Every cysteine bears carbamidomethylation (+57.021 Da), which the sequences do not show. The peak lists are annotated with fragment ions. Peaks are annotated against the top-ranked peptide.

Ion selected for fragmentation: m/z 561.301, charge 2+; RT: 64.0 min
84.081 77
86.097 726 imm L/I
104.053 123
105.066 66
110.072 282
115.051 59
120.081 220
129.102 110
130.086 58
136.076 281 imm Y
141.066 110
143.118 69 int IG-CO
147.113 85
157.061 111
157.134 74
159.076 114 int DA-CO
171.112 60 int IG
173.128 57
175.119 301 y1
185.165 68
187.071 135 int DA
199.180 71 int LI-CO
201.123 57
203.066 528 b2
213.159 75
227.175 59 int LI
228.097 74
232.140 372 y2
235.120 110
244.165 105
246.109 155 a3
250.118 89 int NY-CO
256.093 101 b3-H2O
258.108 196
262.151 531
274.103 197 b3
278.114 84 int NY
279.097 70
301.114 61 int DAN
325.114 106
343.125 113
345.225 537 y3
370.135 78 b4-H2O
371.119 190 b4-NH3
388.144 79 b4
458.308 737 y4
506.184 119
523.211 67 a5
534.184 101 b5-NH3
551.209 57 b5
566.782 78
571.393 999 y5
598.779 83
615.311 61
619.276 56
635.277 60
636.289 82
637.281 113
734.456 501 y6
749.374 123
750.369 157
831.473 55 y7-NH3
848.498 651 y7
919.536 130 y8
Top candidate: SDANYLIIGR (very high)
Modified residues: none
Calculated monoisotopic mass: 1120.5877 Da
Intensity explained: 66%
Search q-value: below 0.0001
Precursor neutral mass: 1120.587 Da
Residues the ladder does not order: S1-D2

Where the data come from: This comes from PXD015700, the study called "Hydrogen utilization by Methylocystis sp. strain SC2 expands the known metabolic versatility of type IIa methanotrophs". Organism(s): Methylocystis hydrogenophila. Protease for the digest: trypsin. Measured on Q Exactive.